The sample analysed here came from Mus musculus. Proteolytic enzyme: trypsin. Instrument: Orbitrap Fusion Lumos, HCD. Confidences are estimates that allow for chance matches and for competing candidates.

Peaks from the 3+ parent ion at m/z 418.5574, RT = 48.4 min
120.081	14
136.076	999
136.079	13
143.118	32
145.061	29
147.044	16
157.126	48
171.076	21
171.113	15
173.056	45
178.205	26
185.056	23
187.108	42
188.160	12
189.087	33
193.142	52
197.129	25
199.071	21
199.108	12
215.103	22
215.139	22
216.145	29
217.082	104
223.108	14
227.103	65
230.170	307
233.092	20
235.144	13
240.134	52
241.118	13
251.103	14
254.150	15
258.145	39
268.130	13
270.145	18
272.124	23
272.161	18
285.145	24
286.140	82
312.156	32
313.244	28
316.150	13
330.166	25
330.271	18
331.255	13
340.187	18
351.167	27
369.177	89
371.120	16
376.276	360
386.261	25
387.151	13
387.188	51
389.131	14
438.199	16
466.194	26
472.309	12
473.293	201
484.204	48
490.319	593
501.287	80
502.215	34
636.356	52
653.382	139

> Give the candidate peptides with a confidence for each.
1. DGLTDVYNK[TMT6plex] - 99%

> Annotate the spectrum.
y1 (376.276), y2 (490.319), y3 (653.382), b2 (173.056), b3 (286.140), b4 (387.188), b5 (502.215), y2-H2O (472.309), y2-NH3 (473.293), y3-NH3 (636.356), b3-H2O (268.130), b4-H2O (369.177), b5-H2O (484.204), a2 (145.061), a3 (258.145), GL-CO internal (143.118), GL internal (171.113), DV-CO internal (187.108), TD-CO internal (189.087), LT-H2O internal (197.129), TD-H2O internal (199.071), DV internal (215.103), LT internal (215.139), TD internal (217.082), GLT-H2O internal (254.150), GLT internal (272.161), LTD-H2O internal (312.156), TDV internal (316.150), LTD internal (330.166), imm. Y (136.076), whole tag (230.170)